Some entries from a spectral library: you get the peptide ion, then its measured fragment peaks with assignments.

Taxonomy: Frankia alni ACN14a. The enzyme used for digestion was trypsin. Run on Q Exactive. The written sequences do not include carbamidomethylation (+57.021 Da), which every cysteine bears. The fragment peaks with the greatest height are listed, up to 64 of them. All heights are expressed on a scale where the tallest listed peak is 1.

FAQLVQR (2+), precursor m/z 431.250
70.066, int 0.136
72.081, int 0.176 <immonium V>
73.048, int 0.082
74.061, int 0.055
84.045, int 0.113 <immonium Q-NH3>
84.082, int 0.048
86.097, int 0.453 <immonium L/I>
91.058, int 0.200
98.985, int 0.140
101.071, int 0.240 <immonium Q>
102.055, int 0.039
110.072, int 0.082
112.088, int 0.031 <immonium R-NH3>
115.087, int 0.174
120.081, int 1.000 <immonium F>
129.103, int 0.103
136.076, int 0.053
141.102, int 0.111
143.082, int 0.110
143.118, int 0.122
145.097, int 0.030
147.113, int 0.066
155.082, int 0.031
158.093, int 0.038 <y1-NH3>
171.113, int 0.083
173.092, int 0.034
173.128, int 0.038
175.119, int 0.304 <y1>
183.077, int 0.030
185.165, int 0.130 <LV-CO internal>
187.144, int 0.033
191.118, int 0.383 <a2>
197.128, int 0.047
200.103, int 0.061 <AQ internal>
208.953, int 0.063
213.160, int 0.039 <LV internal>
219.113, int 0.171 <b2>
226.118, int 0.070
231.098, int 0.059
242.150, int 0.042 <QL internal>
246.157, int 0.044
260.197, int 0.071
272.176, int 0.049
286.151, int 0.056 <y2-NH3>
289.161, int 0.038
303.178, int 0.121 <y2>
313.192, int 0.206
344.976, int 0.281
347.171, int 0.055 <b3>
359.029, int 0.033
361.026, int 0.218
386.214, int 0.040
400.217, int 0.033
402.246, int 0.220 <y3>
415.037, int 0.105
448.249, int 0.048
488.307, int 0.054
515.331, int 0.266 <y4>
563.278, int 0.141
575.314, int 0.039
590.318, int 0.030
626.361, int 0.078 <y5-NH3>
643.389, int 0.221 <y5>
714.423, int 0.076 <y6>
Probability correct: 99%

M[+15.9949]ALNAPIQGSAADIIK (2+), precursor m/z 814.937
120.081, int 0.114
127.087, int 0.085
129.102, int 0.460 <y1-H2O>
136.076, int 0.166
147.113, int 0.140 <y1>
173.128, int 0.094
175.119, int 0.490
183.149, int 0.114
185.128, int 0.082
185.165, int 0.425
186.087, int 0.101
186.123, int 0.087
191.085, int 0.279 <a2>
201.124, int 0.086
204.134, int 0.112
213.160, int 0.279
219.080, int 0.529 <b2>
228.134, int 0.140
240.135, int 0.139
260.197, int 0.087 <y2>
268.166, int 0.148 <b3-CH4SO>
273.119, int 0.124 <QGS internal>
299.171, int 0.109 <ALN internal>
300.192, int 0.080
332.163, int 0.481 <b3>
339.202, int 0.118 <PIQ internal>
355.069, int 0.127
361.183, int 0.385
372.186, int 0.132
404.159, int 0.081
443.226, int 0.191
443.733, int 0.081
446.205, int 0.139 <b4>
453.246, int 0.230 <b5-CH4SO>
468.246, int 0.160
476.209, int 0.215
517.245, int 0.394 <b5>
556.816, int 0.091 <y11(2+)>
589.294, int 0.086
717.421, int 0.082 <y7>
722.401, int 0.099
722.907, int 0.102
740.358, int 0.208
774.436, int 0.314 <y8>
853.434, int 0.102
884.485, int 0.082 <y9-H2O>
885.467, int 0.178 <y9-NH3>
886.452, int 0.128
887.447, int 0.168
902.486, int 0.139 <y9>
973.506, int 0.094
974.491, int 0.336
975.478, int 0.125
1027.519, int 0.085
1044.548, int 0.175
1045.532, int 0.682
1112.632, int 1.000 <y11>
1144.610, int 0.145
1183.675, int 0.236 <y12>
1184.663, int 0.095
1258.643, int 0.150
1280.673, int 0.080 <y13-NH3>
1297.717, int 0.303 <y13>
1416.708, int 0.161
Probability correct: 99%

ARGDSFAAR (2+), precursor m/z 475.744
70.066, int 0.499
72.081, int 0.121
84.081, int 0.256
86.097, int 0.122
91.058, int 0.157
102.055, int 0.054
104.053, int 0.107
110.072, int 0.379
112.087, int 0.192 <immonium R-NH3>
114.066, int 0.113
115.087, int 0.126
116.070, int 0.054
118.998, int 0.069
120.081, int 0.068 <immonium F>
129.103, int 0.312
130.086, int 0.052
158.092, int 0.264 <y1-NH3>
167.055, int 0.136
169.097, int 0.056
169.134, int 0.068
175.103, int 0.047
175.119, int 1.000 <y1>
181.107, int 0.042
186.124, int 0.056
204.124, int 0.160
211.120, int 0.408 <b2-NH3>
225.043, int 0.151
228.146, int 0.144 <b2>
229.129, int 0.144 <y2-NH3>
236.987, int 0.043
237.134, int 0.066
239.095, int 0.178
282.139, int 0.146
288.205, int 0.224
295.103, int 0.124
299.061, int 0.134
303.179, int 0.059
313.113, int 0.051
338.182, int 0.135
353.171, int 0.042 <b7(2+)>
369.121, int 0.070
389.213, int 0.064
400.194, int 0.252 <b4>
426.743, int 0.047
431.713, int 0.166 <y8-NH3(2+)>
443.230, int 0.049
458.224, int 0.199
463.271, int 0.166
464.267, int 0.046 <y4>
466.744, int 0.071 <p-H2O(2+)>
467.234, int 0.246 <p-NH3(2+)>
487.227, int 0.045 <b5>
504.241, int 0.148
531.799, int 0.108
551.293, int 0.385 <y5>
564.276, int 0.152
603.314, int 0.046
634.293, int 0.119 <b6>
677.337, int 0.112 <a7>
705.330, int 0.280 <b7>
723.340, int 0.394 <y7>
748.375, int 0.120 <a8>
749.392, int 0.158
776.375, int 0.135 <b8>
Probability correct: 99%

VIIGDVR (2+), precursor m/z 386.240
69.071, int 0.020
70.066, int 0.110
72.082, int 0.429 <immonium V>
84.081, int 0.022
86.097, int 0.916 <immonium L/I>
88.040, int 0.019 <immonium D>
110.072, int 0.021
112.087, int 0.017 <immonium R-NH3>
115.087, int 0.016
120.081, int 0.027
127.087, int 0.016
129.102, int 0.130
130.065, int 0.016
136.076, int 0.044
143.118, int 0.019
157.097, int 0.016
157.133, int 0.021
158.092, int 0.039 <y1-NH3>
171.150, int 0.017
175.119, int 0.260 <y1>
185.165, int 1.000 <a2>
187.108, int 0.017
199.181, int 0.067 <II-CO internal>
213.160, int 0.280 <b2>
215.139, int 0.014
227.176, int 0.014 <II internal>
246.157, int 0.019
257.161, int 0.033 <y2-NH3>
271.678, int 0.023
272.171, int 0.032
274.187, int 0.906 <y2>
280.164, int 0.023 <y5(2+)>
286.140, int 0.026 <IGD internal>
322.187, int 0.042
345.225, int 0.014
357.213, int 0.015
368.247, int 0.014
389.216, int 0.023 <y3>
429.210, int 0.016 <y4-NH3>
432.236, int 0.018
446.235, int 0.184 <y4>
451.231, int 0.015
460.253, int 0.016
559.320, int 0.566 <y5>
614.293, int 0.023
672.405, int 0.026 <y6>
Probability correct: 99%

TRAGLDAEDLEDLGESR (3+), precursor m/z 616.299
129.103, int 0.102
136.076, int 0.094
147.113, int 0.055
157.133, int 0.130
173.092, int 0.066
173.129, int 0.047
175.119, int 0.171 <y1>
185.128, int 0.088
185.164, int 0.043
187.071, int 0.067
187.107, int 0.033
201.087, int 0.116
201.123, int 0.097
215.137, int 0.037
219.149, int 0.133
226.155, int 0.147
229.117, int 0.039
244.091, int 0.035
244.166, int 1.000
262.151, int 0.104 <y2>
272.123, int 0.036
373.133, int 0.041
430.230, int 0.306
437.767, int 0.034
448.215, int 0.224 <y4>
458.735, int 0.049
499.295, int 0.036 <b5>
500.776, int 0.037
537.263, int 0.033
561.299, int 0.165 <y5>
598.285, int 0.048
602.323, int 0.038
610.336, int 0.059
614.326, int 0.153 <b6>
659.361, int 0.035
659.870, int 0.054
676.325, int 0.207 <y6>
685.362, int 0.093 <b7>
686.843, int 0.043
694.889, int 0.047
695.387, int 0.084
708.363, int 0.042
717.398, int 0.054
730.403, int 0.056
730.910, int 0.081
743.386, int 0.097
779.404, int 0.064
787.351, int 0.055 <y7-H2O>
795.430, int 0.075
800.900, int 0.307
805.370, int 0.163 <y7>
806.363, int 0.044
814.403, int 0.080 <b8>
830.447, int 0.092
830.948, int 0.191
850.442, int 0.052
916.460, int 0.040
918.453, int 0.042 <y8>
929.432, int 0.323 <b9>
1004.478, int 0.038
1030.548, int 0.041
1033.475, int 0.053 <y9>
1042.511, int 0.047 <b10>
1286.586, int 0.051 <b12>
Probability correct: 99%

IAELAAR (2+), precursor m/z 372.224
69.071, int 0.037
70.066, int 0.227
72.082, int 0.040
73.048, int 0.104
74.047, int 0.015
84.045, int 0.026 <immonium E-H2O>
84.081, int 0.034
86.097, int 1.000 <immonium L/I>
91.058, int 0.093
101.071, int 0.018
102.056, int 0.048 <immonium E>
129.102, int 0.076
130.087, int 0.035
141.066, int 0.012
141.102, int 0.066
147.113, int 0.062
157.134, int 0.297 <a2>
158.092, int 0.024 <y1-NH3>
159.077, int 0.085
169.097, int 0.034
173.093, int 0.020 <AE-CO internal>
175.119, int 0.165 <y1>
185.129, int 0.241 <b2>
186.123, int 0.071
187.071, int 0.040
197.129, int 0.031
200.103, int 0.029
201.088, int 0.029 <AE internal>
229.131, int 0.026 <y2-NH3>
231.098, int 0.014
240.135, int 0.019
241.082, int 0.018
246.156, int 0.046 <y2>
254.867, int 0.013
259.093, int 0.023
271.141, int 0.020
274.189, int 0.012
276.159, int 0.019
285.010, int 0.069
286.010, int 0.133
287.008, int 0.039
300.063, int 0.015
300.167, int 0.029 <y3-NH3>
303.202, int 0.013
314.171, int 0.045 <b3>
317.193, int 0.102 <y3>
355.070, int 0.043
356.071, int 0.157
357.068, int 0.058
368.191, int 0.033
374.242, int 0.021
375.226, int 0.023
430.277, int 0.153 <y4>
445.279, int 0.051
484.325, int 0.026
514.370, int 0.025
541.309, int 0.032 <y5-H2O>
542.303, int 0.013
558.359, int 0.056
559.320, int 0.273 <y5>
574.319, int 0.032
630.357, int 0.219 <y6>
645.355, int 0.038
646.368, int 0.015
Probability correct: 95%